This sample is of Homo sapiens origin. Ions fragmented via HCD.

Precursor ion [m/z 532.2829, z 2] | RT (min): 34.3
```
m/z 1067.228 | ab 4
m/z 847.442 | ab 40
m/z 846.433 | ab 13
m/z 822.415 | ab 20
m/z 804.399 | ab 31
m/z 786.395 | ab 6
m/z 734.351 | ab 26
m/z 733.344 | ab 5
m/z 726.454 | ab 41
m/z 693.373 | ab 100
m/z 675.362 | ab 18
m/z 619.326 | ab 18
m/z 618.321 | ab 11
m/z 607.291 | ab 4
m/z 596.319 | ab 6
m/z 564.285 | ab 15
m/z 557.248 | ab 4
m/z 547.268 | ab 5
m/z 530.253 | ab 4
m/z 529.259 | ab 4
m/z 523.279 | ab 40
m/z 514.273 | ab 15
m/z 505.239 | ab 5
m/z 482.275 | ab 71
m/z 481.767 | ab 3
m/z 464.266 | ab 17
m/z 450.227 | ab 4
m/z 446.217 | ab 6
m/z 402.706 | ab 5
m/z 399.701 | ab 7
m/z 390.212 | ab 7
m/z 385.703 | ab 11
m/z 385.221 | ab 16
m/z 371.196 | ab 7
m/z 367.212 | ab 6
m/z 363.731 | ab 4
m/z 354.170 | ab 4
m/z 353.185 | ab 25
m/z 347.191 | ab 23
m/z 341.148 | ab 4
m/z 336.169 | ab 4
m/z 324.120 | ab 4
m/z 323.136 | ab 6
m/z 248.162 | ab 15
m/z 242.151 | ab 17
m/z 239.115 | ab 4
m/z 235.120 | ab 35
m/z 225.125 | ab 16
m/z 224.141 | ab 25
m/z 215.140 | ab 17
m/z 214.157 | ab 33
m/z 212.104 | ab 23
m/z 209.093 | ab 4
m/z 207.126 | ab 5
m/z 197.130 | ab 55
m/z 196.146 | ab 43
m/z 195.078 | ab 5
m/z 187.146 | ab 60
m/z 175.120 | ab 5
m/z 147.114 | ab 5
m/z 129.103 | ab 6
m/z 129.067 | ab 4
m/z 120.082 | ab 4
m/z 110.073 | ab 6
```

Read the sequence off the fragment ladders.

Since the precursor at m/z 532.2829 has charge 2+, its neutral mass is 1062.551 Da.

Reading from the C-terminal end, the y series starts at water plus a proton (19.018):
y1 147.114: +128.096 = K
y2 248.162: +101.048 = T
y3 385.221: +137.059 = H
y4 482.275: +97.054 = P
y5 596.319: +114.044 = N
y6 693.373: +97.054 = P
y7 822.415: +129.042 = E
Beyond the last y ion, up to the whole peptide (MH+): 241.14 = possibly L/I + Q

b series read N-terminus first; origin at a proton (1.007):
b2 242.151: +241.144 = possibly L/I + Q
b3 371.196: +129.045 = E

Sequence with mass gaps: <241.144>EPNPHTK.

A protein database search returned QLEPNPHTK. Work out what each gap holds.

QL weighs 241.143, for the gap of 241.144.
Total: 1062.546 Da calculated, 1062.551 Da from the precursor.

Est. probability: 99%
Fragment annotation: 110.073 immonium H; 129.103 y1-H2O; 147.114 y1; 207.126 PH-CO internal; 212.104 PN internal; 214.157 a2; 224.141 b2-H2O; 225.125 b2-NH3; 235.120 PH internal; 239.115 HT internal; 242.151 b2; 248.162 y2; 323.136 EPN-H2O internal; 336.169 PHT internal; 341.148 EPN internal; 347.191 y6++; 353.185 b3-H2O; 354.170 b3-NH3; 367.212 y3-H2O; 371.196 b3; 385.221 y3; 399.701 b7-H2O++; 402.706 y7-H2O++; 446.217 PNPH internal; 450.227 b8-H2O++; 464.266 y4-H2O; 482.275 y4; 523.279 p-H2O++; 547.268 PNPHT internal; 564.285 b5-H2O; 596.319 y5; 675.362 y6-H2O; 693.373 y6; 804.399 y7-H2O; 822.415 y7